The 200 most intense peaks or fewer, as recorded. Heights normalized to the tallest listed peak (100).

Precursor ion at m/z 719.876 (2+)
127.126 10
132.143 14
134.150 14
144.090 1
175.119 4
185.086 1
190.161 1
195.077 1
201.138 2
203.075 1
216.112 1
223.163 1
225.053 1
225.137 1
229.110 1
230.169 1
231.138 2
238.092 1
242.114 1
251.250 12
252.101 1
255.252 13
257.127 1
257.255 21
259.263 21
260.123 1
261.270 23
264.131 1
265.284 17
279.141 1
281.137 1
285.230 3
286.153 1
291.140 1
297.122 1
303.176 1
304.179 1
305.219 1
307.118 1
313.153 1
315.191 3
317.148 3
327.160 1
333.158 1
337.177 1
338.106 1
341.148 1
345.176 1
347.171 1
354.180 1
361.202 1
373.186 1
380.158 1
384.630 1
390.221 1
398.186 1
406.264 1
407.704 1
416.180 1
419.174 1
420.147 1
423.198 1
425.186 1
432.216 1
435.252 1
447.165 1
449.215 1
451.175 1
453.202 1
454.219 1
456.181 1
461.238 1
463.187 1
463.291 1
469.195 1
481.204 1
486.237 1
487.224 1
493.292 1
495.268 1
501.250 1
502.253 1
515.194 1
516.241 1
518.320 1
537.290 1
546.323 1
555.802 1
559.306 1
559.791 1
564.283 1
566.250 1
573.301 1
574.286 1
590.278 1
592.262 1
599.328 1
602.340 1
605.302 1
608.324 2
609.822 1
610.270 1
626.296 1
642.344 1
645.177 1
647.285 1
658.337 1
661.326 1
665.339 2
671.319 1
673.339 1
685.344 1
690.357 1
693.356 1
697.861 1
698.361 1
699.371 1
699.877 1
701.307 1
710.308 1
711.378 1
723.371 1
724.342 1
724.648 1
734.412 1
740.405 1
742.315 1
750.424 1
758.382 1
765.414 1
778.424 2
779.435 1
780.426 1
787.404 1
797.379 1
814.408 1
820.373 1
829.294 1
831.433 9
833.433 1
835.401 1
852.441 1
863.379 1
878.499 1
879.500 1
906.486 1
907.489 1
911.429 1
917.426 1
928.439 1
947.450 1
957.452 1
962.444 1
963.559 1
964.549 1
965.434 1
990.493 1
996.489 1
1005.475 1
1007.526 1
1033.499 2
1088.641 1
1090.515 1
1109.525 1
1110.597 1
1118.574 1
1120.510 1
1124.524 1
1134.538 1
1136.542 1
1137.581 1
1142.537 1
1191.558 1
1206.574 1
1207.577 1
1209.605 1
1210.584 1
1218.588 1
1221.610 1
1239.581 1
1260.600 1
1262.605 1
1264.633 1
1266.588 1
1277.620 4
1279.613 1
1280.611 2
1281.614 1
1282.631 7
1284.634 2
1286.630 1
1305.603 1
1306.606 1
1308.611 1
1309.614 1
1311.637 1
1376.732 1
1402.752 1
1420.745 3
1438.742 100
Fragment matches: 175.119 is y1 +R; 303.176 is y2 +Q; 432.216 is y3 +E; 661.326 is y5 +QT; 831.433 is y7 +GL; 1033.499 is y9 +SD; 406.264 is b1 +(tmtpro)-T; 493.292 is b2 +S; 608.324 is b3 +D; 665.339 is b4 +G; 778.424 is b5 +L; 906.486 is b6 +Q; 1007.526 is b7 +T; 1264.633 is b9 +EQ; 286.153 is y2-17; 516.241 is y4-17; 814.408 is y7-17; 407.704 is y7-17^2; 928.439 is y8-18; 990.493 is b7-17; 1118.574 is b8-18; 711.378 is parent-17^2; 1438.742 is parent; 127.126 is tag reporter; 132.143 is tag reporter; 134.150 is tag reporter; 304.179 is y2 isotope; 907.489 is b6 isotope
Shortlist:
1. (tmtpro)-TSDGLQTEQR	0.90
Calculated mass: 1437.7384 Da
Share of listed intensity explained: 47%
Backbone bonds with an ion: 9 of 9
Neutral mass: 1437.737 Da
Order not shown by the fragments: none

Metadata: Origin (species): Cricetulus griseus. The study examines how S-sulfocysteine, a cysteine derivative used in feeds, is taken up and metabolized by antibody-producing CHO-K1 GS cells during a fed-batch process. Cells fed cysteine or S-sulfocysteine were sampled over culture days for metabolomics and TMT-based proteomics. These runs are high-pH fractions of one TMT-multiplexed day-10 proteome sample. Sample details: run type: fraction series; strain: CHO-K1 GS; material: cells; extract: tryptic peptides, high pH reversed-phase fraction; fraction: fraction 1. The proteins underwent trypsin digestion. The instrument used was timsTOF Pro.